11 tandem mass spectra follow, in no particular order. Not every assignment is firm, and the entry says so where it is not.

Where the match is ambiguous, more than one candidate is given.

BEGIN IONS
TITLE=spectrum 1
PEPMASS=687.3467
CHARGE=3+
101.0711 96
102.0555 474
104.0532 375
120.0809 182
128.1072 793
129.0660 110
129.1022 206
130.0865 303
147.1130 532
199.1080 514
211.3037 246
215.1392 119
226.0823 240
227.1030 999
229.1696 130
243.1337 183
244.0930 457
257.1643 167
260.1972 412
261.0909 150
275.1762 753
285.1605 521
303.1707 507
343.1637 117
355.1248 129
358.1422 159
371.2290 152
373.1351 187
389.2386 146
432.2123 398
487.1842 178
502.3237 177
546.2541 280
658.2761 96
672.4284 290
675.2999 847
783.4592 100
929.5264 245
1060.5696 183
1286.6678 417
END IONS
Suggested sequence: (+42.01)-LFENEVPEMEQGLLEIK
Certainty: highly likely
Bond coverage: 12 of 16
Fragment ions: y1 +K 147.1130, y2 +I 260.1972, y3 +E 389.2386, y4 +L 502.3237, y6 +GL 672.4284, y8 +EQ 929.5264, y9 +M 1060.5696, y11 +PE 1286.6678, b2 +(+42.01)-LF 303.1707, b3 +E 432.2123, b4 +N 546.2541, b5 +E 675.2999, y1-H2O 129.1022, y1-NH3 130.0865, y3-H2O 371.2290, y7-NH3 783.4592, b2-H2O 285.1605, b5-NH3 658.2761, a1 128.1072, a2 275.1762, internal-PE-CO 199.1080, internal-LE-CO 215.1392, internal-EN-H2O 226.0823, internal-PE 227.1030, internal-LE 243.1337, internal-EN 244.0930, internal-EM 261.0909, internal-NEV 343.1637, internal-ENE-H2O 355.1248, internal-PEM 358.1422, internal-ENE 373.1351, internal-PEME 487.1842, imm. Q 101.0711, imm. E 102.0555, imm. M 104.0532, imm. F 120.0809

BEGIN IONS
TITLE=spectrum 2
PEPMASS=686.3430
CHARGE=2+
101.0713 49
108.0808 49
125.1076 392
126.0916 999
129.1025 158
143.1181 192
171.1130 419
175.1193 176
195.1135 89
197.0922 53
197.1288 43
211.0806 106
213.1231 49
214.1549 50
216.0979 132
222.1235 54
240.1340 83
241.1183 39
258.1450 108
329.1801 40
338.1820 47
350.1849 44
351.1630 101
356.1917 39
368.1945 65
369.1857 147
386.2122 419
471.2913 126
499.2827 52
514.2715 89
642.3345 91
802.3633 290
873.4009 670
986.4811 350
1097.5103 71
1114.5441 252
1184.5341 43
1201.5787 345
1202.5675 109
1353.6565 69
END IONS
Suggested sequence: (+42.01)-KSQIAC(+57.02)QQPNR
Certainty: highly likely
Bond coverage: 8 of 10
Fragment ions: y1 +R 175.1193, y3 +PN 386.2122, y4 +Q 514.2715, y5 +Q 642.3345, y6 +C(+57.02) 802.3633, y7 +A 873.4009, y9 +QI 1114.5441, y10 +S 1201.5787, b1 +(+42.01)-K 171.1130, b2 +S 258.1450, b4 +QI 499.2827, b8 986.4811, y3-NH3 369.1857, y9-NH3 1097.5103, b2-H2O 240.1340, b2-NH3 241.1183, b3-H2O 368.1945, a1 143.1181, a4 471.2913, internal-SQ 216.0979, internal-SQI 329.1801, imm. Q 101.0713

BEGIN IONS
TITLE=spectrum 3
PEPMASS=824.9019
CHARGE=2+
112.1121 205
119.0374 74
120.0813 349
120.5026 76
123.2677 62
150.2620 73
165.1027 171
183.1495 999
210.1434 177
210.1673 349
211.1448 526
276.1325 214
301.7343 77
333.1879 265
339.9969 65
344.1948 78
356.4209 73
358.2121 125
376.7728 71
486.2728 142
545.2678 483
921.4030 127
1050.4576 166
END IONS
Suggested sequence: (+26.02)-AIFQLEGGFDPDTGR
Certainty: highly likely
Bond coverage: 7 of 14
Fragment ions: y3 +TGR 333.1879, y5 +PD 545.2678, y9 921.4030, y10 +E 1050.4576, b2 +(+26.02)-AI 211.1448, b3 +F 358.2121, b4 +Q 486.2728, a2 183.1495, internal-FQ 276.1325, imm. F 120.0813

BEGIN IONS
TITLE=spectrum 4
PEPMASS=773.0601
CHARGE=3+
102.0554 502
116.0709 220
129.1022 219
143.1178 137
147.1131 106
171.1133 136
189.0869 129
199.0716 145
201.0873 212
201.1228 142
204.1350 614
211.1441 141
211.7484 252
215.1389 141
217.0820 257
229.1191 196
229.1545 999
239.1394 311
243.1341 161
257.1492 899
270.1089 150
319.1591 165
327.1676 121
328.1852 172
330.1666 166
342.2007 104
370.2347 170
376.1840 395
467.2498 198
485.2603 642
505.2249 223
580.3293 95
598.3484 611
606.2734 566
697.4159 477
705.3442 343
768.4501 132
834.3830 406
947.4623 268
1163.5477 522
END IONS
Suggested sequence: (+42.01)-TLIDLVAESGISELEVTEGDGK
Certainty: highly likely
Bond coverage: 16 of 21
Fragment ions: y1 +K 147.1131, y2 +G 204.1350, y3 +D 319.1591, y4 +G 376.1840, y5 +E 505.2249, y6 +T 606.2734, y7 +V 705.3442, y8 +E 834.3830, y9 +L 947.4623, y11 +SE 1163.5477, b2 +(+42.01)-TL 257.1492, b3 +I 370.2347, b4 +D 485.2603, b5 +L 598.3484, b6 +V 697.4159, b7 +A 768.4501, y1-H2O 129.1022, b2-H2O 239.1394, b4-H2O 467.2498, b5-H2O 580.3293, a1 116.0709, a2 229.1545, internal-VA-CO 143.1178, internal-VA 171.1133, internal-ES-CO 189.0869, internal-ES-H2O 199.0716, internal-AE 201.0873, internal-IS 201.1228, internal-EL-CO 215.1389, internal-ES 217.0820, internal-ID 229.1191, internal-EL 243.1341, internal-DLV 328.1852, internal-ISE 330.1666, internal-LID 342.2007, imm. E 102.0554

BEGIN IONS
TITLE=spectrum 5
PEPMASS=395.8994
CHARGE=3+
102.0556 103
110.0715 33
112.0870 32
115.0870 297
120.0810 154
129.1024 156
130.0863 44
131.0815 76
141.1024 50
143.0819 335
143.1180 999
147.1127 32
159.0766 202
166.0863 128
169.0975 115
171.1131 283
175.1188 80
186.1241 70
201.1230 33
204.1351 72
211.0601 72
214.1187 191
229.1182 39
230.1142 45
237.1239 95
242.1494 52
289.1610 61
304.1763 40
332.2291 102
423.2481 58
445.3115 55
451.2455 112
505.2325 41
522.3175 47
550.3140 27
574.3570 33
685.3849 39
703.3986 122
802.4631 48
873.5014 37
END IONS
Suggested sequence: AVAAAVEELK(+57.02)K
Certainty: more likely than not
Fragment ions: y1 +K 147.1127, y2 +K(+57.02) 332.2291, y3 +L 445.3115, y4 +E 574.3570, y5 +E 703.3986, y6 +V 802.4631, y7 +A 873.5014, b2 +AV 171.1131, b3 +A 242.1494, y1-H2O 129.1024, y1-NH3 130.0863, y5-H2O 685.3849, a2 143.1180, internal-AA-CO 115.0870, internal-AA 143.0819, internal-VE-CO 201.1230, internal-AAA 214.1187, internal-VE 229.1182, imm. E 102.0556

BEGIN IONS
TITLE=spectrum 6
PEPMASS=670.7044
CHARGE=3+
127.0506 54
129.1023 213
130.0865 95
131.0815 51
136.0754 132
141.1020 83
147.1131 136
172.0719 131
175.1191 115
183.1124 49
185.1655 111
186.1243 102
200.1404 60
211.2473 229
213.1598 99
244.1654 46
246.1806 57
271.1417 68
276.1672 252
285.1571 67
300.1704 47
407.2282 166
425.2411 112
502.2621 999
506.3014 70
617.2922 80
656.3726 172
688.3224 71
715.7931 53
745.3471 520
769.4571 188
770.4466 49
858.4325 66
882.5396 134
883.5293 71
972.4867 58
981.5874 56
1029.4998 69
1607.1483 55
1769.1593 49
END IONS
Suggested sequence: (+57.02)-ASVNKVILVGNLGADPETR
Certainty: about even
Runners-up: ASVNK(+57.02)VILVGNLGADPETR (less likely)
These differ only in where the modification sits.
Fragment ions, taking the likeliest candidate: y1 +R 175.1191, y2 +T 276.1672, y4 +PE 502.2621, y5 +D 617.2922, y6 +A 688.3224, y7 +G 745.3471, y8 +L 858.4325, y10 +GN 1029.4998, b6 656.3726, b7 +I 769.4571, b8 +L 882.5396, internal-GN 172.0719, internal-VI-CO 185.1655, internal-VI 213.1598, internal-VGN 271.1417, internal-GNL 285.1571

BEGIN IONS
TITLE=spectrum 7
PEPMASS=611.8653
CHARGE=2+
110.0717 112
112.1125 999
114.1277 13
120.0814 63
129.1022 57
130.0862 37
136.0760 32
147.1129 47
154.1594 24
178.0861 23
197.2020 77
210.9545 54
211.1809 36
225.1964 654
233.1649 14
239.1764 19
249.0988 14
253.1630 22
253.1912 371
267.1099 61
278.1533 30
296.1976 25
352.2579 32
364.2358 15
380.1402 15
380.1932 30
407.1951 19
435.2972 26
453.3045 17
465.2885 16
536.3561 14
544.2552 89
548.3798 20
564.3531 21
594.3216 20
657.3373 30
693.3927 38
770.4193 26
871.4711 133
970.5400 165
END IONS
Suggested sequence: (+26.02)-ILVTLLHEMK
Certainty: highly likely
Bond coverage: 8 of 9
Fragment ions: y1 +K 147.1129, y2 +M 278.1533, y3 +E 407.1951, y4 +H 544.2552, y5 +L 657.3373, y6 +L 770.4193, y7 +T 871.4711, y8 +V 970.5400, b2 +(+26.02)-IL 253.1912, b3 +V 352.2579, b4 +T 453.3045, y1-H2O 129.1022, y1-NH3 130.0862, b4-H2O 435.2972, b5-H2O 548.3798, a1 112.1125, a2 225.1964, internal-HE-H2O 249.0988, internal-HE 267.1099, internal-LLH 364.2358, internal-LHE 380.1932, imm. H 110.0717

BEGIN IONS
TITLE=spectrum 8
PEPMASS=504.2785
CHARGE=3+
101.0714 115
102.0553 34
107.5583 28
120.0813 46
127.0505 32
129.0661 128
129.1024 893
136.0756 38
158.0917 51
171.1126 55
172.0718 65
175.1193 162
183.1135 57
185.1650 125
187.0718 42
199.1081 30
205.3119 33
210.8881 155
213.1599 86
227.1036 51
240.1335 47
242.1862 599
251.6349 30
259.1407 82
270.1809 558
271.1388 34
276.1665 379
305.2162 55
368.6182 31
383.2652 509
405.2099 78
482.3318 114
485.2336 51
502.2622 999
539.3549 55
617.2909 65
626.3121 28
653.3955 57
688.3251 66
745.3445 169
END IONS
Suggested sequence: (+57.02)-VILVGNLGADPETR
Certainty: more likely than not
Fragment ions: y1 +R 175.1193, y2 +T 276.1665, y3 +E 405.2099, y4 +P 502.2622, y4++ 251.6349, y5 +D 617.2909, y6 +A 688.3251, y7 +G 745.3445, b2 +(+57.02)-VI 270.1809, b3 +L 383.2652, b4 +V 482.3318, b5 +G 539.3549, b6 +N 653.3955, y1-NH3 158.0917, y2-NH3 259.1407, y4-NH3 485.2336, a1 129.1024, a2 242.1862, internal-GA-CO 101.0714, internal-GA 129.0661, internal-LG 171.1126, internal-GN 172.0718, internal-LV-CO 185.1650, internal-AD 187.0718, internal-PE-CO 199.1081, internal-LV 213.1599, internal-PE 227.1036, internal-VGN 271.1388, imm. E 102.0553

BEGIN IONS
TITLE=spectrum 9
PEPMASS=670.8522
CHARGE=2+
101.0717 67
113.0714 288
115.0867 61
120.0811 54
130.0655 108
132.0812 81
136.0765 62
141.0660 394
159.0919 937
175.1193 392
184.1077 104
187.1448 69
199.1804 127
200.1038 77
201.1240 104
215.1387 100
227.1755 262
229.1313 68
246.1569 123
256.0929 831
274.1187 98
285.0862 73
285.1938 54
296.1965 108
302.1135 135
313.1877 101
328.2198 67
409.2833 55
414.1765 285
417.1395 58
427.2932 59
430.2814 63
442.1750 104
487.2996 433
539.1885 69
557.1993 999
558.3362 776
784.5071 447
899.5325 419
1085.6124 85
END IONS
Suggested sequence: (+26.02)-GGDWDLIAGALAR
Certainty: highly likely
Bond coverage: 9 of 12
Fragment ions: y1 +R 175.1193, y2 +A 246.1569, y4 +AL 430.2814, y5 +G 487.2996, y6 +A 558.3362, y8 +LI 784.5071, y9 +D 899.5325, y10 +W 1085.6124, b2 +(+26.02)-GG 141.0660, b3 +D 256.0929, b4 +W 442.1750, b5 +D 557.1993, y2-NH3 229.1313, b5-H2O 539.1885, a2 113.0714, a4 414.1765, internal-LI-CO 199.1804, internal-AGA 200.1038, internal-LI 227.1755, internal-DW-CO 274.1187, internal-DW 302.1135, internal-IAGA 313.1877, internal-DWD 417.1395, imm. W 159.0919

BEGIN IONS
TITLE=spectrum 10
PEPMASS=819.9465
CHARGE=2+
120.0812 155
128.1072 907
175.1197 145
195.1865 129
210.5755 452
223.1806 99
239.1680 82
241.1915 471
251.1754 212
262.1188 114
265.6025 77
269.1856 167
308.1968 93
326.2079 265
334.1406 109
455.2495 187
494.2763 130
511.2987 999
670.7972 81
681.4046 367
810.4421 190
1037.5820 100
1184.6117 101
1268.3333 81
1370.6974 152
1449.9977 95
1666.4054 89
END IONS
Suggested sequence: (+42.01)-LLGEFNLEGIPPAAR
Certainty: highly likely
Bond coverage: 8 of 14
Fragment ions: y1 +R 175.1197, y5 511.2987, y7 +GI 681.4046, y8 +E 810.4421, y10 +NL 1037.5820, y13 +GEF 1370.6974, b2 +(+42.01)-LL 269.1856, b3 +G 326.2079, b4 +E 455.2495, y5-NH3 494.2763, b2-H2O 251.1754, b3-H2O 308.1968, a1 128.1072, a2 241.1915, internal-FN 262.1188, internal-GEF 334.1406, imm. F 120.0812

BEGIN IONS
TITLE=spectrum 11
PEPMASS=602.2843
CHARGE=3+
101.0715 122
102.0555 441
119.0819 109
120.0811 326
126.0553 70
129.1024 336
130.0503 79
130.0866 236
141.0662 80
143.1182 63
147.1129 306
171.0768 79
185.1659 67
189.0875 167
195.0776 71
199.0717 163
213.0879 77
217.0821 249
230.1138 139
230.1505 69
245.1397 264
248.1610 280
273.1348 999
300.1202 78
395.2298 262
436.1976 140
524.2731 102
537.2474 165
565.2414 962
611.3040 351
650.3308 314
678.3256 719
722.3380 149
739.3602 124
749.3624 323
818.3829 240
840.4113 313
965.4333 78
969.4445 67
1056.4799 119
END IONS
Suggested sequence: none found

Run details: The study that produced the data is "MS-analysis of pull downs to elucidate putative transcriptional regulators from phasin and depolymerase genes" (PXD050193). Material from Cupriavidus necator H16 was analysed. Protease used: trypsin. Analysis was carried out on Q Exactive HF. Fragment peaks have been charge-reduced to 1+ wherever their charge could be determined.